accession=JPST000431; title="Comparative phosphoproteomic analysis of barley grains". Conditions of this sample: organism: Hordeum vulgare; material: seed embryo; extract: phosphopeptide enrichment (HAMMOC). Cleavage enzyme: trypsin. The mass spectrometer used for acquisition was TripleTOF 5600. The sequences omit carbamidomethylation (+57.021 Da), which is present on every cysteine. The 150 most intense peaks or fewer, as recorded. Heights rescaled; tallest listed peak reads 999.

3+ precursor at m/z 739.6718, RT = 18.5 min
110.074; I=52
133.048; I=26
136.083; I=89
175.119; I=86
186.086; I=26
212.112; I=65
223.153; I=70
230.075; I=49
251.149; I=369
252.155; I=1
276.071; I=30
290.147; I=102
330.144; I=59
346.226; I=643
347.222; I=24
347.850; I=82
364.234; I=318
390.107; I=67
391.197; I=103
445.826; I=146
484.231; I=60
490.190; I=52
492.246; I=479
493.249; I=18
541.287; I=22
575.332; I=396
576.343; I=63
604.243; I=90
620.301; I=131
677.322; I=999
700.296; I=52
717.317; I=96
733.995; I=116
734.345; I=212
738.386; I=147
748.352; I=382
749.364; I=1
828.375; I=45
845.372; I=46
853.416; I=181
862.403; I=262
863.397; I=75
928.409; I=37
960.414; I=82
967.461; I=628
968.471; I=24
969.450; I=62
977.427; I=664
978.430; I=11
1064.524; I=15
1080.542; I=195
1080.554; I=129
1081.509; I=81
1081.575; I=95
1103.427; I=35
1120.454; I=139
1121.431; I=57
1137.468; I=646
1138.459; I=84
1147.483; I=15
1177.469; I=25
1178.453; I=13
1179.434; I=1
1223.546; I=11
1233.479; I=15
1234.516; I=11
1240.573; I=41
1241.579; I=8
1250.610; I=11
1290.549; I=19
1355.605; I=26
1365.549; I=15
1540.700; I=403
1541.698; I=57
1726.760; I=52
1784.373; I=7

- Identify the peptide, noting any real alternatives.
  1. HLLPNYDNLCDNAGQTTDR - 0.99

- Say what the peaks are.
  175.119 y1
290.147 y2
391.197 y3
492.246 y4
620.301 y5
677.322 y6
748.352 y7
862.403 y8
977.427 y9
1137.468 y10
251.149 b2
364.234 b3
575.332 b5
853.416 b7
967.461 b8
484.231 b8++
1080.542 b9
1240.573 b10
1355.605 b11
1540.700 b13
845.372 y8-NH3
960.414 y9-NH3
1120.454 y10-NH3
346.226 b3-H2O
1223.546 b10-NH3
223.153 a2
733.995 precursor-NH3+++
186.086 int NA
230.075 int DN
390.107 int CDN
490.190 int PNYD
717.317 int PNYDNL
110.074 imm(H)
252.155 b2 M+1
493.249 y4 M+1
968.471 b8 M+1
978.430 y9 M+1
1241.579 b10 M+1
1541.698 b13 M+1

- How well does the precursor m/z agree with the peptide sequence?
  Theoretical m/z = 739.6712, thus error = +0.9 ppm.

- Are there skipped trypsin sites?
  Zero.

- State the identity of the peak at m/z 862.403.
  m/z 862.403 is labelled y8, which refers to the last 8 residues (NAGQTTDR), charge 1+.